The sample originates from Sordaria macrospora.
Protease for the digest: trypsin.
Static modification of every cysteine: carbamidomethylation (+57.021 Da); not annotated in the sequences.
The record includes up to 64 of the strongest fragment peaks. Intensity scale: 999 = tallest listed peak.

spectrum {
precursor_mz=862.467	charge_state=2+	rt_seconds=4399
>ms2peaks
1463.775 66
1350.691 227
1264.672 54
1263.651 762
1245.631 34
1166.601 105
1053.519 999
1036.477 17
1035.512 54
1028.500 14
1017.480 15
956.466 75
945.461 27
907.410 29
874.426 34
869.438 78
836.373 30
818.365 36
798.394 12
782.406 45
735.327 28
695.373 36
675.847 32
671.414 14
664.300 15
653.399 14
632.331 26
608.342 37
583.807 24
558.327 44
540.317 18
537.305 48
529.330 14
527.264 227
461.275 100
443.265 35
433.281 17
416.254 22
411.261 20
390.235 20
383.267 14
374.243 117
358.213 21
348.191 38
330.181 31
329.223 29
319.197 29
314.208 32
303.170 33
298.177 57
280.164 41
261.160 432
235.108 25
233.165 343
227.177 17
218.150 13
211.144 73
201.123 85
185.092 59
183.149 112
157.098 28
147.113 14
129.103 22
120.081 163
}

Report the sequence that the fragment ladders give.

Since the precursor at m/z 862.467 has charge 2+, its neutral mass is 1722.919 Da.

y ions, from the C-terminus, starting at water plus a proton (19.018):
y1 147.113: +128.095 = K
y2 218.150: +71.037 = A
y3 319.197: +101.047 = T
y4 390.235: +71.038 = A
y5 537.305: +147.070 = F
y6 608.342: +71.037 = A
y7 695.373: +87.031 = S
y8 782.406: +87.033 = S
y9 869.438: +87.032 = S
y10 956.466: +87.028 = S
y11 1053.519: +97.053 = P
y12 1166.601: +113.082 = L/I
y13 1263.651: +97.050 = P
y14 1350.691: +87.040 = S
y15 1463.775: +113.084 = L/I
Difference between MH+ and the last y ion: 260.15 = tentatively F + L/I, order unknown

Reading the b ions from the N-terminus, with a proton (1.007) as the start:
b2 261.160: +260.153 = tentatively F + L/I, order unknown
b3 374.243: +113.083 = L/I
b4 461.275: +87.032 = S
b5 558.327: +97.052 = P
b6 671.414: +113.087 = L/I

Sequence with mass gaps: [260.153]LSPLPSSSSAFATAK. L is written for L/I.

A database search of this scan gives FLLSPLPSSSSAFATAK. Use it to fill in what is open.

260.153 = FL (calculated 260.152)
Calculated mass 1722.919 Da; observed 1722.919 Da.

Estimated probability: 0.99
Matched peaks: Imm-F 120.08, y1-H2O 129.10, y1 147.11, internal SP-CO 157.10, internal PL-CO 183.15, internal SP 185.09, y2-NH3 201.12, internal PL 211.14, y2 218.15, internal LL 227.18, a2 233.17, b2 261.16, internal LSP-H2O 280.16, internal LSP 298.18, internal LLS 314.21, y3 319.20, b3 374.24, y4 390.24, internal LLSP 411.26, a4 433.28, b4-H2O 443.27, b4 461.28, y11++ 527.26, y5 537.31, b5-H2O 540.32, b5 558.33, y12++ 583.81, y6 608.34, y13++ 632.33, b6-H2O 653.40, b6 671.41, y14++ 675.85, y7 695.37, y8 782.41, y9 869.44, y10 956.47, y11-H2O 1035.51, y11 1053.52, y12 1166.60, y13 1263.65, y14 1350.69, y15 1463.78